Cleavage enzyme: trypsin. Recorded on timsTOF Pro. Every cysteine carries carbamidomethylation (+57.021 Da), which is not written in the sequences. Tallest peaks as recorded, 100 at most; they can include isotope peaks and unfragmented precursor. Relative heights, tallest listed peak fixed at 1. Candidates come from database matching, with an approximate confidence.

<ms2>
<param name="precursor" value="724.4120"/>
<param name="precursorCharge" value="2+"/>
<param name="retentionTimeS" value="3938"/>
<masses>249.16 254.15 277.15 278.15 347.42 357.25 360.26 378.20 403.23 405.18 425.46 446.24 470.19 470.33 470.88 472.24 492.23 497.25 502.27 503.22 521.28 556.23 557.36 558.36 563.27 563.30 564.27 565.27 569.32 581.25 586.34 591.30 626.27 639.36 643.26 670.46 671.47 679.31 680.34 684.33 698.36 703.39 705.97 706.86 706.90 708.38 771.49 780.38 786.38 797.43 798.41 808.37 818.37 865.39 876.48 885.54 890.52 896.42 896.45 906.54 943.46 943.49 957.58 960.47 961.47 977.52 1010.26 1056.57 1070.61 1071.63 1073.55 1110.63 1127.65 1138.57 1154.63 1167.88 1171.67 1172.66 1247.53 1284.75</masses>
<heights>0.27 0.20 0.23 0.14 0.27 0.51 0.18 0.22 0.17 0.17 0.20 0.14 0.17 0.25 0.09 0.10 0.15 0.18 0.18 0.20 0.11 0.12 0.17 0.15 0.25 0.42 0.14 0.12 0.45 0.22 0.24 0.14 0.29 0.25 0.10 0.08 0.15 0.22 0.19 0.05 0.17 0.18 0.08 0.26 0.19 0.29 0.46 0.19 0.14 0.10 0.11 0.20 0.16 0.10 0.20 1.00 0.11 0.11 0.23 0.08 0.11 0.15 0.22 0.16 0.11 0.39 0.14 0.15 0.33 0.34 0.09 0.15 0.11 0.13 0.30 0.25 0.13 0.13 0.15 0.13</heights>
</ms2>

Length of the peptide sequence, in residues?
It contains 13 residues.

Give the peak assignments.
  357.25 y3
  470.33 y4
  557.36 y5
  771.49 y7
  885.54 y8
  1070.61 y10
  1171.67 y11
  586.34 y11++
  1284.75 y12
  277.15 b2
  378.20 b3
  563.27 b5
  1154.63 y11-NH3
  960.47 b9-H2O
  1073.55 b10-H2O
  249.16 a2
  564.27 b5 iso1
  961.47 b9-H2O iso1

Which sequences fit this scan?
  YLTNANTISIPLK: 99%